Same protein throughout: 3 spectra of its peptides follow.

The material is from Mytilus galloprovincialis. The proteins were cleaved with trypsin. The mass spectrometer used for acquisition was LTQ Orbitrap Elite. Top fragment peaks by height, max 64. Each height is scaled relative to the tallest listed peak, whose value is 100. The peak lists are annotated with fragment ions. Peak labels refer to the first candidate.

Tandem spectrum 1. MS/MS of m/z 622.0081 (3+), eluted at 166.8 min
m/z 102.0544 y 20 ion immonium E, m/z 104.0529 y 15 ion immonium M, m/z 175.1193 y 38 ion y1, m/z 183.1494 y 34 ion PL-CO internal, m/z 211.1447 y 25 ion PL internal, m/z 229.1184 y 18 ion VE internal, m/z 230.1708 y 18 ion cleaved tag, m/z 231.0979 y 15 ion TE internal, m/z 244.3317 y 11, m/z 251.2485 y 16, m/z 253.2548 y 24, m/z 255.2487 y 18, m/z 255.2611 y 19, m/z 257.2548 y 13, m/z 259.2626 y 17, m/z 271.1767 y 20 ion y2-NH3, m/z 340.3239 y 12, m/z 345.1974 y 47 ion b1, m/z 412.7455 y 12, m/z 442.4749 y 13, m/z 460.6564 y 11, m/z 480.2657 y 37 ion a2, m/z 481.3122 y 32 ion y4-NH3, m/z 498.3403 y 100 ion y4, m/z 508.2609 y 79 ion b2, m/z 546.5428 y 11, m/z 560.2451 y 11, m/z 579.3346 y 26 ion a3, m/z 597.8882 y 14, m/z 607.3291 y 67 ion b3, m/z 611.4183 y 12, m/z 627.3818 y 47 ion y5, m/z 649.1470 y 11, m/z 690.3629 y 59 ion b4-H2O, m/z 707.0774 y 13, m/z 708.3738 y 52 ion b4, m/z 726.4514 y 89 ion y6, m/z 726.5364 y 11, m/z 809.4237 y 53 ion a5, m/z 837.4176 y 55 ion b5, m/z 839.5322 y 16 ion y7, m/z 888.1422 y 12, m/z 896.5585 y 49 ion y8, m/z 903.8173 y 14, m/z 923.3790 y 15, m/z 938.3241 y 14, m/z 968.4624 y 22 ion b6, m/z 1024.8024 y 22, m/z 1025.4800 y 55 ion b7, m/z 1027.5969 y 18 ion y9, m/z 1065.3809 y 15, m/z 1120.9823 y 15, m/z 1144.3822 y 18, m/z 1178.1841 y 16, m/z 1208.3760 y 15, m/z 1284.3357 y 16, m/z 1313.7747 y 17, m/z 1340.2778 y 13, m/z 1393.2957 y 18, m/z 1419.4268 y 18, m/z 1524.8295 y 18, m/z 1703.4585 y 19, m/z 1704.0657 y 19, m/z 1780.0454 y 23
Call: (+229.16)-DYVTEMGIVEPLLR [99%]

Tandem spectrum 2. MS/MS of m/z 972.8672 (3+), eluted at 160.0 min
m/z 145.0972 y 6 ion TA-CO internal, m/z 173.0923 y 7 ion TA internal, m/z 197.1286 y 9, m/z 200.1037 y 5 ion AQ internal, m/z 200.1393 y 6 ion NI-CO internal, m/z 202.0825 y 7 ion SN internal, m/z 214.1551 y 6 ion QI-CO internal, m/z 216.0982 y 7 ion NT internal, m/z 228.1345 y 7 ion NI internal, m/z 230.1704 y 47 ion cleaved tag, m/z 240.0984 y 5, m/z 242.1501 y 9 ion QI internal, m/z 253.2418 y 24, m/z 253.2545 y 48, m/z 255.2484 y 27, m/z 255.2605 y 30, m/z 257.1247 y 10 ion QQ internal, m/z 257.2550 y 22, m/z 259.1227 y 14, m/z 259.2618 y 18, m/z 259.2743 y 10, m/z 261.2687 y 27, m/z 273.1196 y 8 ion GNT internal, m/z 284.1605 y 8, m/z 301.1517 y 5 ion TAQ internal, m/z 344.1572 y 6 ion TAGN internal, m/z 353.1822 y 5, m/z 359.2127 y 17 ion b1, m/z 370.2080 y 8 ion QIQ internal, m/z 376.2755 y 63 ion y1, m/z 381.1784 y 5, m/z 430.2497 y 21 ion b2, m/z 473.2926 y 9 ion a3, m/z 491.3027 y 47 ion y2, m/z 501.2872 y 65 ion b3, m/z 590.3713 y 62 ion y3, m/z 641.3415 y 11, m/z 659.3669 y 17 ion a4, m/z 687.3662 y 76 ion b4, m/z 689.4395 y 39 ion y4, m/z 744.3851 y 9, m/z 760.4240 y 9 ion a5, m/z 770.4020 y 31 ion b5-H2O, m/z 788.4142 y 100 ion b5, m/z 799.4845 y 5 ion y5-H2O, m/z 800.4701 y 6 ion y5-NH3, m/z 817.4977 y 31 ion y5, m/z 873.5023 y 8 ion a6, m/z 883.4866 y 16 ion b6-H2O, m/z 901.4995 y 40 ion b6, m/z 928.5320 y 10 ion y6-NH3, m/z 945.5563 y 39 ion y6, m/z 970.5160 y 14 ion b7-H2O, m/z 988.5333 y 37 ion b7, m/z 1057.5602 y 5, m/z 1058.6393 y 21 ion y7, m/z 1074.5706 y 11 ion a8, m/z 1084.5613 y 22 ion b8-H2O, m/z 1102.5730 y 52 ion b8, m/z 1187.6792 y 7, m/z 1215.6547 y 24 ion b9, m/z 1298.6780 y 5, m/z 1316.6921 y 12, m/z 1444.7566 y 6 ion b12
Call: (+229.16)-EAAWTISNITAGNTAQIQQVVDK(+229.16) [99%]

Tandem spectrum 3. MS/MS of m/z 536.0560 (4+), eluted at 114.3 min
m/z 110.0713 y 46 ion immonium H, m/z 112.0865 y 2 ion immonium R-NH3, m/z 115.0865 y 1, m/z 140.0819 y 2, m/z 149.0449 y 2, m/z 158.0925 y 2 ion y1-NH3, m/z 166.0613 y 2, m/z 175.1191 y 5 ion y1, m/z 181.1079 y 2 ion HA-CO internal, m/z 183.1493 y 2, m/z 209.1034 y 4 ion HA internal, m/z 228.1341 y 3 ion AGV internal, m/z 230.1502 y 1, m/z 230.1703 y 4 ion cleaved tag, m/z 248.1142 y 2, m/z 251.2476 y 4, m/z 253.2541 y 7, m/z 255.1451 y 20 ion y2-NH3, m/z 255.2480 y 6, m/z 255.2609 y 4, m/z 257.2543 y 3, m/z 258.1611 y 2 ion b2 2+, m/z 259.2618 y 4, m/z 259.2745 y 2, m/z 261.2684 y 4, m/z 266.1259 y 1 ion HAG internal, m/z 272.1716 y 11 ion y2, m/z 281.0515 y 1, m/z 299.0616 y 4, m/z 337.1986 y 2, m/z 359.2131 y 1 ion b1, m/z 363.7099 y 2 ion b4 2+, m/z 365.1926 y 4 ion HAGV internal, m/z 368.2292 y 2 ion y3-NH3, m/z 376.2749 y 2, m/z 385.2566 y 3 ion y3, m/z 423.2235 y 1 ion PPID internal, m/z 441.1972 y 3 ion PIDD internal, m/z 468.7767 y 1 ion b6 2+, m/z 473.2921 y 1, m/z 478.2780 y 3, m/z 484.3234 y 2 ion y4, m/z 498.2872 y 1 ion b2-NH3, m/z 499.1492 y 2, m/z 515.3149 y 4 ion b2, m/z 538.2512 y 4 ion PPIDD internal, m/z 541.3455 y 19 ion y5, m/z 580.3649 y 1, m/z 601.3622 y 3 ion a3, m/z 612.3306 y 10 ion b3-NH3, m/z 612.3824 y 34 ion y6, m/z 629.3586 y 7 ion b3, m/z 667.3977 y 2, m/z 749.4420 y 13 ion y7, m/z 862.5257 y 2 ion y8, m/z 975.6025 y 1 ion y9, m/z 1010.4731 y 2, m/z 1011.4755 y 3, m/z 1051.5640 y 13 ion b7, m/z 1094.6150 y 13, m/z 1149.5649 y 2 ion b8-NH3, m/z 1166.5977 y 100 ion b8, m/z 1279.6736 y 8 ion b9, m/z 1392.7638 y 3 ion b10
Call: (+229.16)-ERNPPIDDIIHAGVIPR [99%]

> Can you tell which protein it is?
Importin subunit alpha (MGAL_10B076265, A0A8B6CGX8).

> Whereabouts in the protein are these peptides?
ERNPPIDDIIHAGVIPR (101-117), DYVTEMGIVEPLLR (192-205), EAAWTISNITAGNTAQIQQVVDK (344-366).

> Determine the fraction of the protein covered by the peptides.
54/520 residues (10%).